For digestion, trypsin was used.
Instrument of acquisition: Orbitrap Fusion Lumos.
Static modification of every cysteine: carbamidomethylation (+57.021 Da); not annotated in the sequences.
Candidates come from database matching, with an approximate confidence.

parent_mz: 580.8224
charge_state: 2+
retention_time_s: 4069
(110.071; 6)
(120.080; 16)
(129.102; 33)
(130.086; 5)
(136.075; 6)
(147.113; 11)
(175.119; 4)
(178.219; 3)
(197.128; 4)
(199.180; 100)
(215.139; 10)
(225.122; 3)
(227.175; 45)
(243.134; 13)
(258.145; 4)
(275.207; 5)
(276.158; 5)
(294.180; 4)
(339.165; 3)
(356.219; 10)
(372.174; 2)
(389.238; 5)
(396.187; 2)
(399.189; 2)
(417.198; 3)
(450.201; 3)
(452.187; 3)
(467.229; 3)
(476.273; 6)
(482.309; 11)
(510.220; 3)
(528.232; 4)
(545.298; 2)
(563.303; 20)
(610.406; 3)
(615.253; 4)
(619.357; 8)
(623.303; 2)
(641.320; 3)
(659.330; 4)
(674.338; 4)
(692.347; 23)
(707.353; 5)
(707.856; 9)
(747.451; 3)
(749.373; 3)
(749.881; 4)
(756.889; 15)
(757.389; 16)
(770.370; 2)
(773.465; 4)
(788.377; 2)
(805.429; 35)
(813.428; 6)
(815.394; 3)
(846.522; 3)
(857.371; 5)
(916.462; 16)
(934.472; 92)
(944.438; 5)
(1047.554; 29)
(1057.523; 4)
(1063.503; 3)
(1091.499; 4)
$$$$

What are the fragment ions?
147.11 y1 +K, 276.16 y2 +E, 389.24 y3 +L, 476.27 y4 +S, 563.30 y5 +S, 692.35 y6 +E, 805.43 y7 +L, 934.47 y8 +E, 1047.55 y9 +L, 227.18 b2 +IL, 356.22 b3 +E, 129.10 y1-H2O, 130.09 y1-NH3, 258.15 y2-H2O, 545.30 y5-H2O, 674.34 y6-H2O, 916.46 y8-H2O, 199.18 a2, 215.14 internal LE-CO, 225.12 internal LE-H2O, 243.13 internal LE, 372.17 internal ELE, 417.20 internal LESS

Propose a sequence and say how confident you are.
#1 ILELESSLEK (0.99)

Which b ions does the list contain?
b2 and b3.

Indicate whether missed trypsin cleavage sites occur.
None present.

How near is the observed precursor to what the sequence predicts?
Expected m/z 580.8241; deviation -2.9 ppm.

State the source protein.
Golgin subfamily A member 4 (GOLGA4, Q13439), residues 569 to 578.